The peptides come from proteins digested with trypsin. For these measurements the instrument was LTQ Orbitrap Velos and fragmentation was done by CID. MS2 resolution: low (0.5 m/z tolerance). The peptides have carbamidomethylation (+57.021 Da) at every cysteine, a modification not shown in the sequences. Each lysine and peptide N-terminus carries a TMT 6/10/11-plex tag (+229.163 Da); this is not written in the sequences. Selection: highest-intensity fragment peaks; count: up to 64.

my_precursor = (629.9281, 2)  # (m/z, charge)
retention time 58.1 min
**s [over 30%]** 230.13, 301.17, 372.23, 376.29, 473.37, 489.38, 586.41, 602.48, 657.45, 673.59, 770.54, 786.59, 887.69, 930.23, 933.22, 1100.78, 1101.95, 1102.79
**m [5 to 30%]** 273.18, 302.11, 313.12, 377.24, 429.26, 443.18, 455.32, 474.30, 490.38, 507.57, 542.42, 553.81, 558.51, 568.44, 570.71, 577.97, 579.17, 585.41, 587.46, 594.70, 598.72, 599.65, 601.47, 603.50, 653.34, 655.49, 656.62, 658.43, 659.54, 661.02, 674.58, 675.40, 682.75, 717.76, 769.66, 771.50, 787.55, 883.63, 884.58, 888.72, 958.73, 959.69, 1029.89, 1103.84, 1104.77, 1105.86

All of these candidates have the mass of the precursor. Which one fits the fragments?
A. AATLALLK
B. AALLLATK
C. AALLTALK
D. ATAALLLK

A, AATLALLK.

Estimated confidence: firm
Peak identities: 376.29 -> y(1); 489.38 -> y(2); 602.48 -> y(3); 673.59 -> y(4); 786.59 -> y(5); 887.69 -> y(6); 958.73 -> y(7); 301.17 -> b(1); 372.23 -> b(2); 473.37 -> b(3); 586.41 -> b(4); 657.45 -> b(5); 770.54 -> b(6); 883.63 -> b(7); 585.41 -> y(3)-NH3; 455.32 -> b(3)-H2O; 568.44 -> b(4)-H2O; 273.18 -> a(1); 377.24 -> y(1)+i; 474.30 -> b(3)+i; 490.38 -> y(2)+i; 587.46 -> b(4)+i; 603.50 -> y(3)+i; 658.43 -> b(5)+i; 674.58 -> y(4)+i; 771.50 -> b(6)+i; 884.58 -> b(7)+i; 888.72 -> y(6)+i; 959.69 -> y(7)+i